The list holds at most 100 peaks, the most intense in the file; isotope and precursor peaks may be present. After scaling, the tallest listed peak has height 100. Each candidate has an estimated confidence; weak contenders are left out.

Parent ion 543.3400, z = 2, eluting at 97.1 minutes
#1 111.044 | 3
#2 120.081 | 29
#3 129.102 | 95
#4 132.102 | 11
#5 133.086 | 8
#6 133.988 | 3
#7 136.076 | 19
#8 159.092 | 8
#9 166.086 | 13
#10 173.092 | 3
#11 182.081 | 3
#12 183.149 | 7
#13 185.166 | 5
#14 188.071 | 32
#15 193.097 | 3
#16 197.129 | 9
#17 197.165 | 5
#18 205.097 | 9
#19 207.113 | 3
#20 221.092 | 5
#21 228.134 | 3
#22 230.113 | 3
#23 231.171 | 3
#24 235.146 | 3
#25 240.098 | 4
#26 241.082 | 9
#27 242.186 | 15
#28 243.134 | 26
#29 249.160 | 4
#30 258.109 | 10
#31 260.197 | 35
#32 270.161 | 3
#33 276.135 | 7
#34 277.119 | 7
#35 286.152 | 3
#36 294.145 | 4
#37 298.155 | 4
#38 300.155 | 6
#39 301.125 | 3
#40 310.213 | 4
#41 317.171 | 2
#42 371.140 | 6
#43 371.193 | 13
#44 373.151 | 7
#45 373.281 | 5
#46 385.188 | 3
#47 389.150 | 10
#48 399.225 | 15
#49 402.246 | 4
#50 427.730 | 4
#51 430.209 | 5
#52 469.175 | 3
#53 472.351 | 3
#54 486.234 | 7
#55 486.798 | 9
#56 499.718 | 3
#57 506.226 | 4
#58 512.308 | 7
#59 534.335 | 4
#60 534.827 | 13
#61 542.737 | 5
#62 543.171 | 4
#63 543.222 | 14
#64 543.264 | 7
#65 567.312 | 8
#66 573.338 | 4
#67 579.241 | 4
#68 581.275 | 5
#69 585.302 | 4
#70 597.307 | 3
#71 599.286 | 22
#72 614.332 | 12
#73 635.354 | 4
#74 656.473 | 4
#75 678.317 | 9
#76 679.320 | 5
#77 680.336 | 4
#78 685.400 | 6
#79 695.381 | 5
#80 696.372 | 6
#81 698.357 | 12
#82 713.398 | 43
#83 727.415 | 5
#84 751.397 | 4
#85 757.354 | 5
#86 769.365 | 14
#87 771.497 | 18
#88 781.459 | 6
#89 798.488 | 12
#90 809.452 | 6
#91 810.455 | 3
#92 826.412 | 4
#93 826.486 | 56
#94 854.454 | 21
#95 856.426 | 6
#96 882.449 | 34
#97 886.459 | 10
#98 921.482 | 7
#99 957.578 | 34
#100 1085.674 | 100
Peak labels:
y1: 132.10
y2: 260.20
y3: 373.28
y4: 472.35
y6: 656.47
y7: 771.50
y8: 957.58
b3: 430.21
b5: 614.33
b6: 713.40
b7: 826.49
y2-H2O: 242.19
b2-NH3: 298.16
b5-NH3: 597.31
b6-H2O: 695.38
b6-NH3: 696.37
b7-NH3: 809.45
a6: 685.40
a7: 798.49
prec-H2O++: 534.34
prec-NH3++: 534.83
prec: 1085.67
internal-DAL: 300.16
internal-WDA: 373.15
internal-DALV: 399.23
internal-WDAL: 486.23
immonium W: 159.09
b7-NH3 iso1: 810.46
Proposed peptide: KWDALVIKL 0.99
PTMs: none | Chemical formula: C53H88N12O12 | Precursor error: +0.9 ppm | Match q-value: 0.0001 | Protein match: StAR-related lipid transfer protein 7, mitochondrial (STARD7, Q9NQZ5) | Position in protein: 191-199 | Protein's organism: Homo sapiens | Neutral mass: 1084.665 Da | Residues whose order the peaks leave open: A4-L5
Likely interfering peptide: QEMPLVQEL/2 at m/z 543.78, with b2 258.11, b3 389.15, b5 599.29, b6 698.36, b7 826.41

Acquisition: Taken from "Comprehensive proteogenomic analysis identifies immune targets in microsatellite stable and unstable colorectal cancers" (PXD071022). Derived from Homo sapiens. Recorded for this sample: material: primary tumor tissue (sigmoid colon); clinical group: colon adenocarcinoma; extract: HLA class I peptides (W6/32 immunoprecipitation). Take into account that no protease digestion was applied to these peptides. The instrument was Orbitrap Ascend.